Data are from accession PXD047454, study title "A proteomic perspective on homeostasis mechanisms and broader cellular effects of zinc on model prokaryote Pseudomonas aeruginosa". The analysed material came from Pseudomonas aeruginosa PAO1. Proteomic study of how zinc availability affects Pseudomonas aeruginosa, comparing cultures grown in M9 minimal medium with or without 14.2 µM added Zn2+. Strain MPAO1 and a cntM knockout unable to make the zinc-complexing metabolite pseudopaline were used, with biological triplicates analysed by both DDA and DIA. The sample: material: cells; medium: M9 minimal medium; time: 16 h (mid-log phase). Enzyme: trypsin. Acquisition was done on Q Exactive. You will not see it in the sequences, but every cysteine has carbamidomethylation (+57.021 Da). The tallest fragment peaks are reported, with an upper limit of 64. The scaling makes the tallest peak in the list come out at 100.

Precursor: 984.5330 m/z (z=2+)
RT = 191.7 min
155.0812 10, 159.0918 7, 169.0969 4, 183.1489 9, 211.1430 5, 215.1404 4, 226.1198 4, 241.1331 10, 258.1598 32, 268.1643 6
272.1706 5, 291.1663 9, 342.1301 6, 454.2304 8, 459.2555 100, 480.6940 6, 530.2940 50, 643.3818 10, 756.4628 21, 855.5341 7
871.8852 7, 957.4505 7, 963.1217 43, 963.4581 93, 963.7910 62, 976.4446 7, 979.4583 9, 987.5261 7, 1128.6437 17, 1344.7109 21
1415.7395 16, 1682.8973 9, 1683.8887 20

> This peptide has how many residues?
It has 19 residues.

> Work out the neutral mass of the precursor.
1967.051 Da. Working: subtract the proton mass 1.00728 from the m/z, then multiply by 2.

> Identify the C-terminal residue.
Residue: lysine (K).

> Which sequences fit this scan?
WVGPLADTSWVLLAPAGSK (firm)

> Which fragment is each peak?
291.17 [y3], 459.26 [y5], 530.29 [y6], 643.38 [y7], 756.46 [y8], 855.53 [y9], 1128.64 [y11], 1344.71 [y13], 1415.74 [y14], 1682.90 [y17], 258.16 [a2], 155.08 [GP internal], 169.10 [AP internal], 183.15 [PL-CO internal], 211.14 [PL internal], 226.12 [PAG internal], 268.16 [GPL internal], 159.09 [imm. W]

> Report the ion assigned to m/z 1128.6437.
The signal at m/z 1128.6437 is annotated y11: the last 11 residues (SWVLLAPAGSK), charge 1+.

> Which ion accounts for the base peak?
m/z 459.2555 = y5; the last 5 residues (PAGSK), charge 1+.